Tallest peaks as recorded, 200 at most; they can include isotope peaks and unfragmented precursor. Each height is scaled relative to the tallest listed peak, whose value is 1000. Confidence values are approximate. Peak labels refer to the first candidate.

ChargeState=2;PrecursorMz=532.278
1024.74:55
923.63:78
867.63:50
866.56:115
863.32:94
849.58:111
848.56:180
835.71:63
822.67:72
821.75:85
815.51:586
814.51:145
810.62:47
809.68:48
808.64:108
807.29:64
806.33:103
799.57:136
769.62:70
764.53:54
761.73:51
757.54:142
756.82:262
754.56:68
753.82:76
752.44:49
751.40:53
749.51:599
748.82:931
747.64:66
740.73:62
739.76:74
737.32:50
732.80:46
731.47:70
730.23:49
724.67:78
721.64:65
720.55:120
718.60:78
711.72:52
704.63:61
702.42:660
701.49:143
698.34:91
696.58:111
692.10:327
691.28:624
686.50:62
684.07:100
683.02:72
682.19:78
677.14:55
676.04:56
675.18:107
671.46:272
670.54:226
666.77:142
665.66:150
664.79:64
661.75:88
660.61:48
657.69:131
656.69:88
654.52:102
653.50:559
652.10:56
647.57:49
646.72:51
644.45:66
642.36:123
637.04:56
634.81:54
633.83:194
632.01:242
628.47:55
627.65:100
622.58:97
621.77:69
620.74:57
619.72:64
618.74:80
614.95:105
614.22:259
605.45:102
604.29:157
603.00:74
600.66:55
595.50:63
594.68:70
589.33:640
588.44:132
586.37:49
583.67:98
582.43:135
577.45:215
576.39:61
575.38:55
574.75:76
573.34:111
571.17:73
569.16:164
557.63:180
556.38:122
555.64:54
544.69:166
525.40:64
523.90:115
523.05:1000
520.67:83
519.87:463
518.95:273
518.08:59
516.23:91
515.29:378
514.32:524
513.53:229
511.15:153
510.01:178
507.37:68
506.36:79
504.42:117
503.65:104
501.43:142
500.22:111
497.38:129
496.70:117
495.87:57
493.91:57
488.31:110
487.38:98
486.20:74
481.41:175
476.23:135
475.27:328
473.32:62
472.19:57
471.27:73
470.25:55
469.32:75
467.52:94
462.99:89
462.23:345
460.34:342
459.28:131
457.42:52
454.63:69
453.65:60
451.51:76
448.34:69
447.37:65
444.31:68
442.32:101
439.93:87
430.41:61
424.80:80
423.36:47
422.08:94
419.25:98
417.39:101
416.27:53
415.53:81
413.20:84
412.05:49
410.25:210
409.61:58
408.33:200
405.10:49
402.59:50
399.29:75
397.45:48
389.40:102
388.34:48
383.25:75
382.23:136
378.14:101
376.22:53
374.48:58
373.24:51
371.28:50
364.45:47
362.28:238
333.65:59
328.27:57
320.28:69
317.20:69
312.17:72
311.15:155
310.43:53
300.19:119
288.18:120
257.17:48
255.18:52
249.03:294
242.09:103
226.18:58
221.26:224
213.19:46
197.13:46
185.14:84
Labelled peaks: 185.14 -> y1; 460.34 -> y4; 589.33 -> y5; 702.42 -> y6; 815.51 -> y7; 362.28 -> b3; 475.27 -> b4; 371.28 -> y3-H2O; 586.37 -> b5-H2O; 221.26 -> a2; 523.05 -> p-H2O 2+; 476.23 -> b4 isotope
Sequence: TFIIEAM[Oxidation]GR[Label:13C(6)15N(4)]
P(correct): 99%
Modified residues: oxidation on M7 and a heavy SILAC label on R9
Chemical formula: C40[13C]6H76N8[15N]4O14S
Calculated monoisotopic mass: 1062.5407 Da
Bonds covered: 5 of 8
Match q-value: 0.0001
Source protein: ATP-dependent 6-phosphofructokinase (pfkA, A6QHN3)
Location: 165-173
Species: Staphylococcus aureus
Neutral mass: 1062.541 Da
Residues the ladder does not order: T1-F2, A6-G8

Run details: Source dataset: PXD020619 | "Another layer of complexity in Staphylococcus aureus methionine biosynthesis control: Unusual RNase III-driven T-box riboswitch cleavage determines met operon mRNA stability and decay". In terms of species, the sample is from Staphylococcus aureus subsp. aureus str. Newman. Proteins were cut into peptides with trypsin. Which fragmentation method? CID. Fragment m/z values are accurate only to about 0.5.